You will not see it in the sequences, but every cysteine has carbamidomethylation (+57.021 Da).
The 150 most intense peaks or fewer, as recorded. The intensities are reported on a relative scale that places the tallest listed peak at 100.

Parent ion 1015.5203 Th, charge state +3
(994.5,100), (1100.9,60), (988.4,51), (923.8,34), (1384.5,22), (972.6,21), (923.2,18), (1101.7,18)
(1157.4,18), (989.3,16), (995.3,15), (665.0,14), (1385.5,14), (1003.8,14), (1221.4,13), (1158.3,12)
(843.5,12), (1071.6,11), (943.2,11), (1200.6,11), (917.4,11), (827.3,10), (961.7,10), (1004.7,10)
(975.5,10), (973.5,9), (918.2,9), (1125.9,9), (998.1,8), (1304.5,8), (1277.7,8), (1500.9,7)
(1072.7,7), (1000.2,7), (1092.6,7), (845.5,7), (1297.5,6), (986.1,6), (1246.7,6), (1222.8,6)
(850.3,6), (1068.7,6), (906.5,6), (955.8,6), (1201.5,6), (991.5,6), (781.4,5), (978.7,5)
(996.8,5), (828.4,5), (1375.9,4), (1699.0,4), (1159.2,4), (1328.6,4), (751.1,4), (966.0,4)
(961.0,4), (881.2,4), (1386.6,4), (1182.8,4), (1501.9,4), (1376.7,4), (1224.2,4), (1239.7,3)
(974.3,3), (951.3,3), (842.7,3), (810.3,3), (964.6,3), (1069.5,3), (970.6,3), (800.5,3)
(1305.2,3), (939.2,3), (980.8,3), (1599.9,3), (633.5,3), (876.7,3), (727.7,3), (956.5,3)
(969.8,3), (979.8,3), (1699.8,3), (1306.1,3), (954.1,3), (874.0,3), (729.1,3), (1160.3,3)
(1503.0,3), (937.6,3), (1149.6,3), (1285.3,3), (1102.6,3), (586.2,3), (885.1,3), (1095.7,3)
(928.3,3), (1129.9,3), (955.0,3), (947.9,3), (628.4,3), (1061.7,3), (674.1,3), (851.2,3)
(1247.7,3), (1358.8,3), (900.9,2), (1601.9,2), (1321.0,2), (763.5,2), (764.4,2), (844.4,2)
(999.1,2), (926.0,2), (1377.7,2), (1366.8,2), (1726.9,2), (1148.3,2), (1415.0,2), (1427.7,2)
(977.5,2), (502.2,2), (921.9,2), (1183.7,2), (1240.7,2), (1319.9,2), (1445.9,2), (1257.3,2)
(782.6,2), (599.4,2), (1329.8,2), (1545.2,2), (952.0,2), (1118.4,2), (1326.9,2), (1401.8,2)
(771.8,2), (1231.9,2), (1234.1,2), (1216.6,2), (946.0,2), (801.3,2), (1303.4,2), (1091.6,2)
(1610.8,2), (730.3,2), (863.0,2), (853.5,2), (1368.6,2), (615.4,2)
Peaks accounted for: 615.4 [y5]; 843.5 [y7 +NN]; 972.6 [y8 +E]; 1071.6 [y9 +V]; 1200.6 [y10 +E]; 1500.9 [y13 +GDK]; 1599.9 [y14 +V]; 1100.9 [y19²⁺]; 1157.4 [y20²⁺ +I]; 1221.4 [y21²⁺ +K]; 845.5 [b7]; 1445.9 [b12]; 1601.9 [b14 +VG]; 923.2 [b16²⁺ +DK]; 961.7 [y17-H2O²⁺]; 827.3 [b7-H2O]; 665.0 [y11²⁺ or b11-H2O²⁺]; 844.4 [y7 13C]; 973.5 [y8 13C]; 1072.7 [y9 13C]; 1201.5 [y10 13C]; 1501.9 [y13 13C]
Call: EAQM(ox)QKIPYQIVVGDKEVENNQVNVR, near certain
PTMs: oxidation on M4
Elemental formula: C130H214N38O44S
Explained intensity: 26%
Bond coverage: 11 of 25
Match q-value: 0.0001
Source protein: Threonine--tRNA ligase (thrS, P67584)
Protein positions: 591-616
Taxon: Staphylococcus aureus

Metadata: Biological source: Staphylococcus aureus. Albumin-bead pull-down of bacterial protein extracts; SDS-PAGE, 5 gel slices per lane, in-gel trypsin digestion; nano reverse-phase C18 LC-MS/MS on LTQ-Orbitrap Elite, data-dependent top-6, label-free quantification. Protein digestion was performed with trypsin. Acquired on LTQ Orbitrap Elite with CID. MS2 resolution: low (0.5 m/z tolerance).